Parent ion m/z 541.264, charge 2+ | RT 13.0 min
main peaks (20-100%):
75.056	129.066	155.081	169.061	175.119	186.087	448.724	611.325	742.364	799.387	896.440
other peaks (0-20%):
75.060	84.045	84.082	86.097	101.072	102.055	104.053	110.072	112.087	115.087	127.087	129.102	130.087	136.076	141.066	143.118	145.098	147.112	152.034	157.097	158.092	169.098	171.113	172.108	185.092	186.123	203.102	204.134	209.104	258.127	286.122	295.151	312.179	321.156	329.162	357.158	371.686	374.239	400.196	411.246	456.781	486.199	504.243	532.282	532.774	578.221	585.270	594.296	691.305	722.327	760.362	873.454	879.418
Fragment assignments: E-H2O immonium (84.045), Q immonium (101.072), E immonium (102.055), M immonium (104.053), H immonium (110.072), R-NH3 immonium (112.087), internal-PG-CO (127.087), internal-PG (155.081), a2 (158.092), b2-NH3 (169.061), y1 (175.119), b2 (186.087), internal-PGM (286.122), y2-NH3 (295.151), y2 (312.179), internal-PGMA (357.158), y6(2+) (371.686), y7(2+) (400.196), y3 (411.246), y8(2+) (448.724), internal-PGMAE (486.199), y9-NH3(2+) (504.243), internal-PGMAEV (585.270), y5-NH3 (594.296), y5 (611.325), y6 (742.364), y7 (799.387), y8-NH3 (879.418), y8 (896.440)
Putative peptide: GQPGMAEVHR, probability 99%
Mods: none; Calculated mass: 1080.5135 Da; Explained intensity: 70%; Bond coverage: 7 of 9; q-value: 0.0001; Measured neutral mass: 1080.513 Da

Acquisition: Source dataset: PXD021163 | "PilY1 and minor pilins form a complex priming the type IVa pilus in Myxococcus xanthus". The sample is from Myxococcus xanthus DK 1622. Conditions of this sample: strain: DK1622 derivative. The protease here was trypsin. Tandem mass spectra were obtained on Q Exactive.